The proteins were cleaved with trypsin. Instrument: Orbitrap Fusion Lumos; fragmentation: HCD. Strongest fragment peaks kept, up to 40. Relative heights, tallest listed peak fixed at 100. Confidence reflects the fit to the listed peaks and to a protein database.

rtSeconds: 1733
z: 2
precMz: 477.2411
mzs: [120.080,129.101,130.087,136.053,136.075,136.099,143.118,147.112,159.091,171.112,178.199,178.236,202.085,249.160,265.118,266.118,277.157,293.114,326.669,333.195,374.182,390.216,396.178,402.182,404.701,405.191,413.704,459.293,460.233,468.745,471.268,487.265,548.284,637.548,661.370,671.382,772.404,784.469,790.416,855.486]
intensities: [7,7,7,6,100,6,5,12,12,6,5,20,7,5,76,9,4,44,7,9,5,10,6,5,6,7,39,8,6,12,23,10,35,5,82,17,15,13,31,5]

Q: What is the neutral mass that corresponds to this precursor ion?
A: 952.468 Da, i.e. (m/z − 1.00728) × 2.

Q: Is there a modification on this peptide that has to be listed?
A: No, none.

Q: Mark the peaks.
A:
147.112	y1 +K
333.195	y2 +W
390.216	y3 +G
548.284	y5 +AS
661.370	y6 +L
790.416	y7 +E
293.114	b2 +YE
129.101	y1-H2O
130.087	y1-NH3
772.404	y7-H2O
265.118	a2
402.182	internal-ASGW
136.075	Y immonium
159.091	W immonium

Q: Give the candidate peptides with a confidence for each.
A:
1) YELASGWK (99%)

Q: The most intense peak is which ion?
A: m/z 136.075 is assigned as Y immonium, that is, the immonium ion of tyrosine.

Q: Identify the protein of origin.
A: Uncharacterized protein (I4F81_000227, A0ACC3BI61, Pyropia yezoensis), residues 639 to 646.